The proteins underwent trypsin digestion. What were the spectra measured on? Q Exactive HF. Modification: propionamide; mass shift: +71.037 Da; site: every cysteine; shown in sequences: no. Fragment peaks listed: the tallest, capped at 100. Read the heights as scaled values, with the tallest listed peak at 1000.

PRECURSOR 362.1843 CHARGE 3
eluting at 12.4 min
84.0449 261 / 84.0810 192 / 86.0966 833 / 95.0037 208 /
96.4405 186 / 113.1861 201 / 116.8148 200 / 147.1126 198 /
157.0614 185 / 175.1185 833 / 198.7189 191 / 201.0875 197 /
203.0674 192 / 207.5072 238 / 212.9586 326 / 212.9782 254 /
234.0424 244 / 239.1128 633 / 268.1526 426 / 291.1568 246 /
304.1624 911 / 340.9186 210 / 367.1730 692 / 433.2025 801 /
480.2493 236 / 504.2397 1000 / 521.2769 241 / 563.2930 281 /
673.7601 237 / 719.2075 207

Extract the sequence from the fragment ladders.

Taking the precursor at m/z 362.1843 with its charge of 3+, we get a neutral mass of 1083.531 Da.

y ions: C-terminus first, starting mass water plus a proton (19.018):
y1 175.1185: +156.1007 = R
y2 304.1624: +129.0439 = E
y3 433.2025: +129.0401 = E
y4 504.2397: +71.0372 = A
MH+ - last y ion: 580.30 = a gap, not read here

From the N-terminus, the b series, with one proton (1.007) as its origin:
b2 239.1128: +238.1055 = possibly H + T
b3 367.1730: +128.0602 = Q
b4 480.2493: +113.0763 = L/I

b 480.2493 plus y 504.2397 differs from the neutral mass plus two protons by 101.06 = T

Putting the steps together: (238.1055 Da)QLTAEER. This is not a full sequence. Read L as L or I.

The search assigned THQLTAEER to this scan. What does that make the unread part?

The gap of 238.1055 is TH, calculated 238.107.
The peptide's calculated mass is 1083.531 Da.

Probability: 99%
Interpreted peaks:
immonium E-18 84.0449
immonium L/I 86.0966
y1 175.1185
internal AE 201.0875
b2 239.1128
b5^2+ 291.1568
y2 304.1624
b3 367.1730
y3 433.2025
b4 480.2493
y4 504.2397
b5-18 563.2930